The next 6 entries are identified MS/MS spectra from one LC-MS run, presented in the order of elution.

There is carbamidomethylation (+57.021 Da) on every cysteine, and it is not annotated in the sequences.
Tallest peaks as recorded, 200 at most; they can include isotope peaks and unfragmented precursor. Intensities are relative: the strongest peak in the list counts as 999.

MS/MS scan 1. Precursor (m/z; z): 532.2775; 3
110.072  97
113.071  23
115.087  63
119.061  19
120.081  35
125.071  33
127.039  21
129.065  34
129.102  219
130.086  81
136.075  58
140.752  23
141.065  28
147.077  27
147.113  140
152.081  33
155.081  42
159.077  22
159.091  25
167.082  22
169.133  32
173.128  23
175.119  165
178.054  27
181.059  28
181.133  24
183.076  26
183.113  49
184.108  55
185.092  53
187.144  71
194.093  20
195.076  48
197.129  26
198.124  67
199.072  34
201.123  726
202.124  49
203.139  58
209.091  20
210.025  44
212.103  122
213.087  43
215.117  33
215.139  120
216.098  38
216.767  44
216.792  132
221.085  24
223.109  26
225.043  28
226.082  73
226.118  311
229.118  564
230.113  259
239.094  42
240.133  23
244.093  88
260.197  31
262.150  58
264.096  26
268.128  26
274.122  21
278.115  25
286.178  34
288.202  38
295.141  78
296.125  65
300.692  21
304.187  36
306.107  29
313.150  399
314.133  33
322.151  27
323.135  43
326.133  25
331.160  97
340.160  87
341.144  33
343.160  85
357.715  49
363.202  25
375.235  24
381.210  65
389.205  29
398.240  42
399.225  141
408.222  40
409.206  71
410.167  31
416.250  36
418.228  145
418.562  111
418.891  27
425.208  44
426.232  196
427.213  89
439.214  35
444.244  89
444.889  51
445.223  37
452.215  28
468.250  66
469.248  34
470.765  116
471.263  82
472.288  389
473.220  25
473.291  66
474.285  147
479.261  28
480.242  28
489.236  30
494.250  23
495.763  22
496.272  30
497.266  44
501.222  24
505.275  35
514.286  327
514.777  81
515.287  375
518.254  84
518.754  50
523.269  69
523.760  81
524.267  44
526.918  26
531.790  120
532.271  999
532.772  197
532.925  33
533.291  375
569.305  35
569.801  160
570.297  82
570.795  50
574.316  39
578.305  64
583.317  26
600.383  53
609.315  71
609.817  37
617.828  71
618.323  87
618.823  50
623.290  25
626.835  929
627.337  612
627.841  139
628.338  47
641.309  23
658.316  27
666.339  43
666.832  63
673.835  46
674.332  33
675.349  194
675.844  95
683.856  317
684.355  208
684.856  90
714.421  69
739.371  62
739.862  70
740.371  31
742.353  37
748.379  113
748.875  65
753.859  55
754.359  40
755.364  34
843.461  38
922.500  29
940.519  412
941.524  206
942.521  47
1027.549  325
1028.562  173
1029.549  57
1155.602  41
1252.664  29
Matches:
1. VENPQSPENKPLRS (prob. 99%)
Fragment matches:
internal-SP-H2O: 167.082
internal-NP-CO: 184.108
internal-SP: 185.092
internal-PQ-CO: 198.124
a2: 201.123
internal-NP: 212.103
internal-QS: 216.098
internal-EN-H2O: 226.082
internal-PQ: 226.118
b2: 229.118
internal-EN: 244.093
y2: 262.150
internal-PQS-H2O: 295.141
internal-SPE-H2O: 296.125
y5++: 300.692
internal-PQS: 313.150
internal-SPE: 314.133
internal-ENP-H2O: 323.135
b3-NH3: 326.133
internal-NPQ: 340.160
internal-ENP: 341.144
b3: 343.160
y6++: 357.715
y3: 375.235
y11+++: 418.228
y11+++ 13C: 418.562
y8++: 470.765
y8++ 13C: 471.263
y4: 472.288
y4 13C: 473.291
y9-H2O++: 505.275
y9++: 514.286
y10-H2O++: 569.305
y10-NH3++: 569.801
y10++: 578.305
y5: 600.383
y11-H2O++: 617.828
y11-NH3++: 618.323
y11-NH3++ 13C: 618.823
y11++: 626.835
y11++ 13C: 627.337
y11++ 13C2: 627.841
y11++ 13C3: 628.338
y12-NH3++: 675.349
y12-NH3++ 13C: 675.844
y12++: 683.856
y12++ 13C: 684.355
y12++ 13C2: 684.856
y6: 714.421
y13-H2O++: 739.371
y13-NH3++: 739.862
y13++: 748.379
y13++ 13C: 748.875
y7: 843.461
y8-H2O: 922.500
y8: 940.519
y8 13C: 941.524
y8 13C2: 942.521
y9: 1027.549
y10: 1155.602
y11: 1252.664

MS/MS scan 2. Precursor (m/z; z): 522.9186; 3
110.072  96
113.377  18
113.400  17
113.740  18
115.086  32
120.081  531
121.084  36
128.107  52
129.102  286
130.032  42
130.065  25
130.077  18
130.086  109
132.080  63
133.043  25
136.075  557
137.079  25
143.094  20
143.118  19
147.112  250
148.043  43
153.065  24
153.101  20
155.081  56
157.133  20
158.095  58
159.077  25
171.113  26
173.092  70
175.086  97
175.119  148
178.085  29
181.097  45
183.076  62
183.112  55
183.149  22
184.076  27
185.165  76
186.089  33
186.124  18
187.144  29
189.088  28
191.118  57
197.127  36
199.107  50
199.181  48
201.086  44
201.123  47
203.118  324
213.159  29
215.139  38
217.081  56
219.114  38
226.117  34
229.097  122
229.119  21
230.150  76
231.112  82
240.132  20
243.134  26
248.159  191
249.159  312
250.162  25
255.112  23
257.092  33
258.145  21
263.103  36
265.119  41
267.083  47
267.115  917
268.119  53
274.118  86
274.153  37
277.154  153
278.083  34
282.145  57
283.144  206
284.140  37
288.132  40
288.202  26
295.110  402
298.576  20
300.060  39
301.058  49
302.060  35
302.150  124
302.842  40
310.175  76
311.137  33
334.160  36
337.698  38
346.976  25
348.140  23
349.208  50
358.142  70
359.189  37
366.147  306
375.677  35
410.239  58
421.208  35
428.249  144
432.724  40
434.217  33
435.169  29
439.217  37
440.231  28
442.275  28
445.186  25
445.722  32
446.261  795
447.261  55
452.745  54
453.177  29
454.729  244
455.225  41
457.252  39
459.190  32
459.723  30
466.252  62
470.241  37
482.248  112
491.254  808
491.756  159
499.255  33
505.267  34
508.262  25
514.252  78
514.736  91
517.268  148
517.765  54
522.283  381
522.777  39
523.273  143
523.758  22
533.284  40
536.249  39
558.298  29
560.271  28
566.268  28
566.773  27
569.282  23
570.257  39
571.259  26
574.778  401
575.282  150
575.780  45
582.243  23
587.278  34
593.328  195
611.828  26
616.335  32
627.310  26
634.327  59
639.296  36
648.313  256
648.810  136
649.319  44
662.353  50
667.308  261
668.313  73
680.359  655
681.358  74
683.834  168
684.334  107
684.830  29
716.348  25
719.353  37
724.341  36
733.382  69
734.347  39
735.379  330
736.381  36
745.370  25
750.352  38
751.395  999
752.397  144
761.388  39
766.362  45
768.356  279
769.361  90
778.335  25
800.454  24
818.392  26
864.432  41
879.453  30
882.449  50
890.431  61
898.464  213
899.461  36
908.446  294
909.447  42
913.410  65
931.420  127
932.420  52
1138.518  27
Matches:
1. EAAFDETERELTR (prob. 90%)
Fragment matches:
F immonium: 120.081
F immonium 13C: 121.084
y1-NH3: 158.095
a2: 173.092
y1: 175.119
b2-H2O: 183.076
y3-H2O++: 186.124
b2: 201.086
y5++: 337.698
y7++: 452.745
y8-H2O++: 508.262
y8++: 517.268
y8++ 13C: 517.765
y9-NH3++: 566.268
y9-NH3++ 13C: 566.773
y9++: 574.778
y9++ 13C: 575.282
y9++ 13C2: 575.780
y10++: 648.313
y10++ 13C: 648.810
y11++: 683.834
y11++ 13C: 684.334
y11++ 13C2: 684.830
y12++: 719.353
Likely interfering peptide: M(ox)FASFPTTK, 2+, precursor 523.25. Ions: y1 147.112, y2 248.159, b2 295.110, y3 349.208, b3 366.147, y4 446.261, b4 453.177, y5 593.328, y6 680.359, y7 751.395, y8 898.464

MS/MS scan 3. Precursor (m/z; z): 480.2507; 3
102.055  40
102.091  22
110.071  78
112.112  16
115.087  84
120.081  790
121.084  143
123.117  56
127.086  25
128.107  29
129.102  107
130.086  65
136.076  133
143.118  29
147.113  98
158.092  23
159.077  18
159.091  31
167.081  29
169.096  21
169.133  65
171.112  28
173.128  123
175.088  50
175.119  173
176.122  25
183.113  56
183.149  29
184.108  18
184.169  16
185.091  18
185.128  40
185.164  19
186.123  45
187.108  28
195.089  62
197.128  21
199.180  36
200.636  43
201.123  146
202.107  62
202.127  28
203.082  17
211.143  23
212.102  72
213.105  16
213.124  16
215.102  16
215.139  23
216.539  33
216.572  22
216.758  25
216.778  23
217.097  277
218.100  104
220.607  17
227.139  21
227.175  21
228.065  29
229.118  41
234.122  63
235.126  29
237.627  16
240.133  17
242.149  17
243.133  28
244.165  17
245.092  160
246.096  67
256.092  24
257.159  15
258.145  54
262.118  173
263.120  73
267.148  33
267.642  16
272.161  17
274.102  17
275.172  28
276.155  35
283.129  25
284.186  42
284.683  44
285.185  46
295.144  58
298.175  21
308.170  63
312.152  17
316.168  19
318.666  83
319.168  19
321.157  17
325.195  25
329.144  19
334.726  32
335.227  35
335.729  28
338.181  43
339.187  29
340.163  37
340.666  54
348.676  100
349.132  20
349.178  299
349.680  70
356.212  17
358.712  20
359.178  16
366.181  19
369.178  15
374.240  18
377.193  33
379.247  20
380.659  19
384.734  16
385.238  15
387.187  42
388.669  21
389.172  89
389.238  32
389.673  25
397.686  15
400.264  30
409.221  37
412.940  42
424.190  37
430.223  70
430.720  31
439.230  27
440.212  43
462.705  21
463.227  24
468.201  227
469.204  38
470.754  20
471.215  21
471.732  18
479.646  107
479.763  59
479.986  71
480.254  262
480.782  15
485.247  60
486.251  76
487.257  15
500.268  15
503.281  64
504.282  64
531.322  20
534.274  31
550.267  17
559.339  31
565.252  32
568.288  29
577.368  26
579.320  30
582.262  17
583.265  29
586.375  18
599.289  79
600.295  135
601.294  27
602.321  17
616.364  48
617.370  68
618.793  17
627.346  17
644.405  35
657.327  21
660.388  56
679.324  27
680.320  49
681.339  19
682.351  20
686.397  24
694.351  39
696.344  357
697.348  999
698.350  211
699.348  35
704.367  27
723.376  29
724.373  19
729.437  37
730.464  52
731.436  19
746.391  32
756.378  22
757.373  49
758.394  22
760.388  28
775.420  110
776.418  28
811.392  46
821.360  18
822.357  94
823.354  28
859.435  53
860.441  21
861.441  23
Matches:
1. GHLCPVDTGLIEK (prob. 90%)
Fragment matches:
E immonium: 102.055
H immonium: 110.071
y1-H2O: 129.102
y1-NH3: 130.086
y1: 147.113
b2: 195.089
y2-H2O: 258.145
y2: 276.155
b5++: 283.129
b3: 308.170
y3: 389.238
b4: 468.201
b4 13C: 469.204
y5: 559.339
b5: 565.252
y6: 660.388
y12-H2O++: 682.351
y7-NH3: 758.394
y7: 775.420
y7 13C: 776.418

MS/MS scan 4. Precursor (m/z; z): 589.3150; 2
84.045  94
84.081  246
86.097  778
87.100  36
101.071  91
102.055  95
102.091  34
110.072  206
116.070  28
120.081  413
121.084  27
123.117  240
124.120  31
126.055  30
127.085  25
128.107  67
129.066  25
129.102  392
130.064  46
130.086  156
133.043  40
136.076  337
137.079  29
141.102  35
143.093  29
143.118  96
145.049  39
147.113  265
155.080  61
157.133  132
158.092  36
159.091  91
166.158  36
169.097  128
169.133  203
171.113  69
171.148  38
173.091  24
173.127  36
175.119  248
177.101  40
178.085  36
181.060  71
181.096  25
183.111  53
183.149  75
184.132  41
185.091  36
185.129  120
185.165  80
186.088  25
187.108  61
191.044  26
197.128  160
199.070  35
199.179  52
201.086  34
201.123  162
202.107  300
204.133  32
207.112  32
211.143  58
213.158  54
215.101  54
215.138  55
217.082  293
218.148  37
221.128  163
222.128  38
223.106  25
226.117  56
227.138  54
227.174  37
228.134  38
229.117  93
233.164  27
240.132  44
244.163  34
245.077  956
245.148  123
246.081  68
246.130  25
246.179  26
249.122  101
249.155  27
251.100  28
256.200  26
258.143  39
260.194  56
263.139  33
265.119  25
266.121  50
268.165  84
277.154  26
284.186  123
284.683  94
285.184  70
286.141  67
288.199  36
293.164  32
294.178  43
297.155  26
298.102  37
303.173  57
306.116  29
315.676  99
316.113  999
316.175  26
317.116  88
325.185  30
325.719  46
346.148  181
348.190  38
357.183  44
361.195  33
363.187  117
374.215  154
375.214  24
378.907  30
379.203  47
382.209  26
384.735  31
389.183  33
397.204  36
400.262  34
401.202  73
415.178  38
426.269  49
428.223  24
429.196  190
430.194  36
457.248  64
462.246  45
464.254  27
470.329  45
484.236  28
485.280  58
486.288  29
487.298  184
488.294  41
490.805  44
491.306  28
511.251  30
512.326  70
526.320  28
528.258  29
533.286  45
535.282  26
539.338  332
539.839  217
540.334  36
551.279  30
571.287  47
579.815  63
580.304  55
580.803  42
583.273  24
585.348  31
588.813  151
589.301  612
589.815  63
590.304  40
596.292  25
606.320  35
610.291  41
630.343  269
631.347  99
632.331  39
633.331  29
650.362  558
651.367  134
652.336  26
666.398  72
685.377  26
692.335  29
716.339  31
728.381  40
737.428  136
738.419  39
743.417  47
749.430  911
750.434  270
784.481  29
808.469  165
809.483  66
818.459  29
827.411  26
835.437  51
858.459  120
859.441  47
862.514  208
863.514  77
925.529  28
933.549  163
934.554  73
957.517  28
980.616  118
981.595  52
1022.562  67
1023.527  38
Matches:
1. DEAIVYLAQR (prob. 99%)
Fragment matches:
E-H2O immonium: 84.045
L/I immonium: 86.097
L/I immonium 13C: 87.100
Q immonium: 101.071
E immonium: 102.055
Y immonium: 136.076
Y immonium 13C: 137.079
internal-AI-CO: 157.133
y1-NH3: 158.092
internal-EA-CO: 173.091
y1: 175.119
internal-AI: 185.129
internal-IV-CO: 185.165
internal-EA: 201.086
internal-IV: 213.158
a2: 217.082
b2: 245.077
b2 13C: 246.081
internal-VY: 263.139
internal-YL: 277.154
b3-H2O: 298.102
b3: 316.113
b3 13C: 317.116
internal-YLA: 348.190
y3: 374.215
a4: 401.202
b4: 429.196
y4: 487.298
precursor-H2O++: 580.304
precursor-H2O++ 13C: 580.803
y5: 650.362
y5 13C: 651.367
y6: 749.430
y6 13C: 750.434
y7: 862.514
y7 13C: 863.514
y8: 933.549
y8 13C: 934.554

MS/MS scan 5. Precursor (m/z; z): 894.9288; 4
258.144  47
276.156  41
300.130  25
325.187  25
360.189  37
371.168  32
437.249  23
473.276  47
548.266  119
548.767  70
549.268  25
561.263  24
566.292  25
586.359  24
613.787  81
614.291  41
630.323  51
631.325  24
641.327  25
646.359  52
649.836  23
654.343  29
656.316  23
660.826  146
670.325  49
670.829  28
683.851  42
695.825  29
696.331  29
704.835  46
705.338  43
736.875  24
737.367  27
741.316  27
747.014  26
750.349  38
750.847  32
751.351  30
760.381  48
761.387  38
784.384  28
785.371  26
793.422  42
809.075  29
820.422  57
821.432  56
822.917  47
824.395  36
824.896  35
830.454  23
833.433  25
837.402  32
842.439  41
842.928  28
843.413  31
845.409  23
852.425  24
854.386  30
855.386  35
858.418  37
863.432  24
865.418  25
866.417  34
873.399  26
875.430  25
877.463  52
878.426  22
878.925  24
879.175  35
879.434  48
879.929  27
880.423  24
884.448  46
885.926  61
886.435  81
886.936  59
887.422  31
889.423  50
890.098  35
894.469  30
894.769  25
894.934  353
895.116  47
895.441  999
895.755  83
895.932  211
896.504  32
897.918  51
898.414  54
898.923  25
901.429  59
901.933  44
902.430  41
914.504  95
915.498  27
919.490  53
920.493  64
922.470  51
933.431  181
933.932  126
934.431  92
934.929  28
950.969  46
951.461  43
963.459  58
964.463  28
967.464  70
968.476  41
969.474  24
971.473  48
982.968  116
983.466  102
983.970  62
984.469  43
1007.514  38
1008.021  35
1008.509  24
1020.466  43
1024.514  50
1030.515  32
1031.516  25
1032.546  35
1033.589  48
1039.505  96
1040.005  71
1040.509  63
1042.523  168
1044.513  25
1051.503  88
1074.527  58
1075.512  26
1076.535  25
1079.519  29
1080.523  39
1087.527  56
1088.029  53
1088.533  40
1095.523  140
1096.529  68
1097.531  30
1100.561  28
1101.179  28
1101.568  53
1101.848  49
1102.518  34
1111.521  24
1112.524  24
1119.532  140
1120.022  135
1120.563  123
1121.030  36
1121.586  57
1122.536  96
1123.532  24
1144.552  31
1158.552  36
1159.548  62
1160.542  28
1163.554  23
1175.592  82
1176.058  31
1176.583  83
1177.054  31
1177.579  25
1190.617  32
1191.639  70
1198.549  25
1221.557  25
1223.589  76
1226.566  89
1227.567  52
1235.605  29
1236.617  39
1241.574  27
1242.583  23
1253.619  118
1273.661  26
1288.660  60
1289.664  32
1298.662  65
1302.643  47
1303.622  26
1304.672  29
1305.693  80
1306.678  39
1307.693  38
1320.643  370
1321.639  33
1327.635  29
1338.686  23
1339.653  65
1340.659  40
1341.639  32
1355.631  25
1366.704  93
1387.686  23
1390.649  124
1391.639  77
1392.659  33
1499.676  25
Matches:
1. DVM(ox)QNHLLQMLCLVAM(ox)EKPATTGSDDVRDEK (prob. 90%)
Fragment matches:
y2-H2O: 258.144
y2: 276.156
b9++: 548.266
b9++ 13C: 548.767
b9++ 13C2: 549.268
y10++: 561.263
b10++: 613.787
b10++ 13C: 614.291
y5: 646.359
b11++: 670.325
b11++ 13C: 670.829
y13++: 695.825
y13++ 13C: 696.331
b12++: 750.349
b12++ 13C: 750.847
b12++ 13C2: 751.351
y21+++: 784.384
y15++: 824.395
y15++ 13C: 824.896
b7: 854.386
precursor-CH4SO++++: 878.925
precursor-CH4SO++++ 13C: 879.175
y16++: 897.918
y16++ 13C: 898.414
y16++ 13C2: 898.923
y17-CH4SO++: 901.429
y17-CH4SO++ 13C: 901.933
y17-CH4SO++ 13C2: 902.430
y17++: 933.431
y17++ 13C: 933.932
y17++ 13C2: 934.431
y17++ 13C3: 934.929
y18-CH4SO++: 950.969
b8: 967.464
b8 13C: 968.476
b8 13C2: 969.474
y18++: 982.968
y18++ 13C: 983.466
y18++ 13C2: 983.970
y18++ 13C3: 984.469
y19-CH4SO++: 1007.514
y19-CH4SO++ 13C: 1008.021
y9: 1020.466
y19-H2O++: 1030.515
y19++: 1039.505
y19++ 13C: 1040.005
y19++ 13C2: 1040.509
y20-CH4SO++: 1087.527
y20-CH4SO++ 13C: 1088.029
y20-CH4SO++ 13C2: 1088.533
b9: 1095.523
b9 13C: 1096.529
b9 13C2: 1097.531
b29+++: 1101.179
y20++: 1119.532
y21++: 1176.058
b10: 1226.566
b10 13C: 1227.567
y22++: 1241.574
b11: 1339.653
b11 13C: 1340.659
y13: 1390.649
b12: 1499.676

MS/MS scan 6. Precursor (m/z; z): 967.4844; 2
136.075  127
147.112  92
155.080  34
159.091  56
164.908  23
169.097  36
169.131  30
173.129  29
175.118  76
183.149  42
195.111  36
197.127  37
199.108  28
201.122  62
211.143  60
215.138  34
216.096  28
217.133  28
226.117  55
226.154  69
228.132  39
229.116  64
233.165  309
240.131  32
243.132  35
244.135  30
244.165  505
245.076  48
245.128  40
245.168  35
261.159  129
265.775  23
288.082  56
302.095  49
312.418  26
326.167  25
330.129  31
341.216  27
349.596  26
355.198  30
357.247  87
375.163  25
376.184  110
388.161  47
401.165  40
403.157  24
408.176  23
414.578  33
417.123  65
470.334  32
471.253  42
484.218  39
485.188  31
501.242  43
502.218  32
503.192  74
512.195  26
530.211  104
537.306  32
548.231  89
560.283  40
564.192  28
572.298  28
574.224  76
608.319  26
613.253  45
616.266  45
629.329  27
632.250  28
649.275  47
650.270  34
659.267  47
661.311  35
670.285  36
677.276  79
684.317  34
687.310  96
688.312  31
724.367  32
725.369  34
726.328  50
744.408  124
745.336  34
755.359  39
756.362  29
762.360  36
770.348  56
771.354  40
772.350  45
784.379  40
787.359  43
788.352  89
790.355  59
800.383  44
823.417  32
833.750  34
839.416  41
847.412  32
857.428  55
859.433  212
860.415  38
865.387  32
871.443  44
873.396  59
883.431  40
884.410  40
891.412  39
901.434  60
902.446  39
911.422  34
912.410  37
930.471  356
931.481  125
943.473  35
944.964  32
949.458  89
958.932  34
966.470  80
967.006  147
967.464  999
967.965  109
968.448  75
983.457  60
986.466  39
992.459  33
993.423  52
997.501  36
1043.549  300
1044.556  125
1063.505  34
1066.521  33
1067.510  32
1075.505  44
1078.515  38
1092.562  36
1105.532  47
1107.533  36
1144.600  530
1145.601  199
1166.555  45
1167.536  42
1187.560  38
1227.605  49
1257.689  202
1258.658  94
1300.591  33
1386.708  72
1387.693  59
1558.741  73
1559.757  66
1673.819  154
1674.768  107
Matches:
1. FLDGDELTLADCNLLPK (prob. 99%)
Fragment matches:
y1: 147.112
internal-LP-CO: 183.149
internal-LT-H2O: 197.127
internal-LD-CO: 201.122
internal-LP: 211.143
internal-LT: 215.138
y2-H2O: 226.154
internal-NL: 228.132
internal-LD: 229.116
a2: 233.165
internal-EL: 243.132
y2: 244.165
internal-DE: 245.076
y2 13C: 245.168
b2: 261.159
internal-DGD: 288.082
internal-GDE: 302.095
internal-NLL: 341.216
y3: 357.247
b3: 376.184
internal-CNL: 388.161
internal-LDGD: 401.165
internal-DGDE: 417.123
y4: 470.334
internal-DCNL: 503.192
b5: 548.231
b6-H2O: 659.267
b6: 677.276
y6: 744.408
a7: 762.360
b7-H2O: 772.350
b7: 790.355
y7: 859.433
b8-H2O: 873.396
b8: 891.412
y8: 930.471
y8 13C: 931.481
b9-H2O: 986.466
y9: 1043.549
y9 13C: 1044.556
y10: 1144.600
y10 13C: 1145.601
y11: 1257.689
y12: 1386.708
y15: 1673.819

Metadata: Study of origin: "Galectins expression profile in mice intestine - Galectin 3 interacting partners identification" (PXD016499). Derived from Mus musculus. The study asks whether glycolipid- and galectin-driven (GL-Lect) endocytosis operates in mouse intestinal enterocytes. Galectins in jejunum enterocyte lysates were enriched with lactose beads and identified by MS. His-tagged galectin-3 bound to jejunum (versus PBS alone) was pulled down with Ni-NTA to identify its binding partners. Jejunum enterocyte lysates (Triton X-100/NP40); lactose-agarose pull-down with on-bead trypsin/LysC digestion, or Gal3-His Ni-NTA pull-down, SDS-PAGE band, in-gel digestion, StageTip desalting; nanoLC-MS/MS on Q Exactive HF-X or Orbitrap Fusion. Conditions of this sample: strain: C57BL/6; material: jejunum enterocytes. The proteins were cleaved with trypsin. The technique used to fragment the peptides was HCD.